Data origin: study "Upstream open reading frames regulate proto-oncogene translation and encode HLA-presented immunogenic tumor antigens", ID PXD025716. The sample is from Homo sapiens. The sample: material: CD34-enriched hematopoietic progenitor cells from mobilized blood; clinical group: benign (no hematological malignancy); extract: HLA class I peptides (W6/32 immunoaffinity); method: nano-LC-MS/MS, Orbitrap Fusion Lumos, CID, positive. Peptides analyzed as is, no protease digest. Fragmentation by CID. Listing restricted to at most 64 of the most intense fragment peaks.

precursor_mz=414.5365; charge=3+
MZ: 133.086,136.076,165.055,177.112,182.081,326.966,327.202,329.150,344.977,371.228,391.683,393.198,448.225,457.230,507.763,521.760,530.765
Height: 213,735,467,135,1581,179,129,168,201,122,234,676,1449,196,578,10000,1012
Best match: EERTFHIFY, probability 90%
Modifications: none | Chemical formula: C59H80N14O16 | Precursor mass error: -0.0 ppm | Share of listed intensity explained: 85% | Backbone bonds with an ion: 2 of 8 | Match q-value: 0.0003 | Organism: Homo sapiens | Neutral mass: 1240.588 Da | Order not shown by the fragments: E1-I7
Ion assignments: imm. Y 136.076 | y1+ 182.081 | y2+ 329.150 | b6-H2O++ 391.683 | b7-H2O++ 448.225 | b7++ 457.230 | b8-H2O++ 521.760 | b8++ 530.765